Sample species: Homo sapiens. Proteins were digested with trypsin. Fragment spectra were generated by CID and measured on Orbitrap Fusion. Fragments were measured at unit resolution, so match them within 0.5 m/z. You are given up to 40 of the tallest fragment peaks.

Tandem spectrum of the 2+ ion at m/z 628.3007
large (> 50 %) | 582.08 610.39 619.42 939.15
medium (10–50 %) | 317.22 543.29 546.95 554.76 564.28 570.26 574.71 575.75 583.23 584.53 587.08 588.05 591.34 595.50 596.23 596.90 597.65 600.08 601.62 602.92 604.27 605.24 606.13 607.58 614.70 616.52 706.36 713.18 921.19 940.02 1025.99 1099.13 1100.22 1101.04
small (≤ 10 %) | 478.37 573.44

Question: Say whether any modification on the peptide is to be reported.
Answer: Yes, list a TMT 6/10/11-plex tag on the N-terminus and carbamidomethylation on C7.

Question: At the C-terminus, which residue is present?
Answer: R, that is, arginine.

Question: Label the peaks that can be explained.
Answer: 713.18 [y5+], 939.15 [y7+ +PE], 317.22 [b1+ +[TMT6plex]-S], 543.29 [b3+ +PE], 706.36 [b4+ +Y], 921.19 [b6+ or y7-H2O+], 619.42 [precursor-H2O++], 940.02 [y7+ 13C]

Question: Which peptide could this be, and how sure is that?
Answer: [TMT6plex]-SPEYTNC[Carbamidomethyl]R [0.95]

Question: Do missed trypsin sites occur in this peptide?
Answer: There are none.

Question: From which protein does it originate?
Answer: Terminal uridylyltransferase 4 (TUT4, Q5TAX3), residues 296 to 303.

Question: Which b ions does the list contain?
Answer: b1, b3 and b4.

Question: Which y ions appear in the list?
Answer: y5 and y7.